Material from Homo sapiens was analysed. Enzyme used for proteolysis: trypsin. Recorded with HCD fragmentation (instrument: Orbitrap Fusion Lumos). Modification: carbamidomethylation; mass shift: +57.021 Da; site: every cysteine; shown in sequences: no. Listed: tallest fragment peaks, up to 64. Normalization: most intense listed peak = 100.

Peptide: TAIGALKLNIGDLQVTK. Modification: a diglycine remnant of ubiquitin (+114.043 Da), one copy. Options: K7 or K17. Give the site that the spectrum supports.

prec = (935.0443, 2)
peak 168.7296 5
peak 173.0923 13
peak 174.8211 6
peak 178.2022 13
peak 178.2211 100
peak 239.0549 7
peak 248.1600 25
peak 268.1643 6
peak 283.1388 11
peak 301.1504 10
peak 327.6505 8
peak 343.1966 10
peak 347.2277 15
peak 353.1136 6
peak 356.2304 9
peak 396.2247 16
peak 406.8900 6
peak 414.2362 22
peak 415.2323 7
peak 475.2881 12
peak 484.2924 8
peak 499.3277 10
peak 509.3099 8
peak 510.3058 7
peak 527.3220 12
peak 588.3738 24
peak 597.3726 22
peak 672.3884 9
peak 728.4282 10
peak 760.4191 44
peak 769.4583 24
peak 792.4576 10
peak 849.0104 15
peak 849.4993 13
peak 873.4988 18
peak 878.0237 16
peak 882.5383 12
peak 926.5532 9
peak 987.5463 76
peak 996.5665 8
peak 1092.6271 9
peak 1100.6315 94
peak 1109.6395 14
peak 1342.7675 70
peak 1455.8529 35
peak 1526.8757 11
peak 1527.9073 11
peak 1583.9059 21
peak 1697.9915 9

The modified site is K7, giving TAIGALK(gg)LNIGDLQVTK. Modification at K7 explains y2 at 248.1600, y7 at 760.4191 and y10 at 1100.6315; modification at K17 does not.

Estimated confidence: 0.99
Matched peaks: 173.0923 -> b2 | 248.1600 -> y2 | 268.1643 -> b3-H2O | 343.1966 -> b4 | 347.2277 -> y3 | 356.2304 -> internal LK(gg) | 396.2247 -> b5-H2O | 414.2362 -> b5 | 475.2881 -> y4 | 509.3099 -> b6-H2O | 527.3220 -> b6 | 588.3738 -> y5 | 728.4282 -> y12++ | 760.4191 -> y7 | 769.4583 -> b7 | 792.4576 -> y14++ | 849.0104 -> y15++ | 873.4988 -> y8 | 882.5383 -> b8 | 987.5463 -> y9 | 1092.6271 -> b10-NH3 | 1100.6315 -> y10 | 1342.7675 -> y11 | 1455.8529 -> y12 | 1526.8757 -> y13 | 1583.9059 -> y14